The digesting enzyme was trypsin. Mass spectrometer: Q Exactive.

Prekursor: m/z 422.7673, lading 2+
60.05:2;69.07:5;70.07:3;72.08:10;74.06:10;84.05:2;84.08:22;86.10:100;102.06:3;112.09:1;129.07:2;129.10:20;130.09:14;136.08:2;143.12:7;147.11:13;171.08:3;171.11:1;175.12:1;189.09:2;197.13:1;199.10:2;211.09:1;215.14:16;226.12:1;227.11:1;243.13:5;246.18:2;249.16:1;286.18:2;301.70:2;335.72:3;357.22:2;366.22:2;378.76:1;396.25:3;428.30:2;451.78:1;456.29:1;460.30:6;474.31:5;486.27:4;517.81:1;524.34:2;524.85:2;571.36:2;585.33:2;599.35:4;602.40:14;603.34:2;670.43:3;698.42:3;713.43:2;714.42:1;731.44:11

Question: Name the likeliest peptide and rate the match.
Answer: IESRLVK - 95%

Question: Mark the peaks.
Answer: {"y1": 147.11, "y2": 246.18, "y5": 602.40, "y5²⁺": 301.70, "y6": 731.44, "y6²⁺": 366.22, "b2": 243.13, "b4": 486.27, "b5": 599.35, "b6": 698.42, "y1-H2O": 129.10, "y1-NH3": 130.09, "y6-H2O": 713.43, "y6-NH3": 714.42, "y6-H2O²⁺": 357.22, "a2": 215.14, "a5": 571.36, "a6": 670.43, "internal SRLV": 456.29, "imm. S": 60.05, "imm. V": 72.08, "imm. E-H2O": 84.05, "imm. K-NH3": 84.08, "imm. L/I": 86.10, "imm. E": 102.06, "imm. R-NH3": 112.09}

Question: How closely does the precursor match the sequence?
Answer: theoretical_mz=422.7662; error=+2.7 ppm.

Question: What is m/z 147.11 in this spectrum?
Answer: For m/z 147.11, the assignment is y1: the last residue (K), charge 1+.